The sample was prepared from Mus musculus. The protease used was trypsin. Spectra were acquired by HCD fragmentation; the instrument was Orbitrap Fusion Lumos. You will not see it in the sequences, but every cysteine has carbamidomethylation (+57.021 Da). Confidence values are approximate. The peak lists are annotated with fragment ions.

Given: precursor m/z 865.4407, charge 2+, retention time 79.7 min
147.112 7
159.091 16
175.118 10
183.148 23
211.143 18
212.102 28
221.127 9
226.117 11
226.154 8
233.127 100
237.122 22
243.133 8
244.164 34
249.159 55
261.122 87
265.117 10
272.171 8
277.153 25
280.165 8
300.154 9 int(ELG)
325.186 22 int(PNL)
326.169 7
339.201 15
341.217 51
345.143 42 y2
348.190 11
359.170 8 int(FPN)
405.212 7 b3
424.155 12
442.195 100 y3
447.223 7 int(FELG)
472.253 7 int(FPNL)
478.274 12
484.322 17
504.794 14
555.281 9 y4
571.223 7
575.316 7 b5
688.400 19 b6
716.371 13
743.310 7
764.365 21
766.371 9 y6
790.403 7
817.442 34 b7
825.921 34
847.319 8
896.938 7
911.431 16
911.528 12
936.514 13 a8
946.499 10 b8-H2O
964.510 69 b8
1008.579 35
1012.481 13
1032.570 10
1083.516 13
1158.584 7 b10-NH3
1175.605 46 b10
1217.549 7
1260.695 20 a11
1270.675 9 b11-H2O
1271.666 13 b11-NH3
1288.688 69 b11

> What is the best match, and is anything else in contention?
KFELGLEFPNLPYY
Probability correct: 0.99

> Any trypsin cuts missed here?
Cleavage was missed after K1, for a total of 1.

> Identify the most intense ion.
m/z: 442.195 | Ion: y3 | Description: the last 3 residues (PYY), charge 1+

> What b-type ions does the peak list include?
b3, b5, b6, b7, b8, b10 and b11.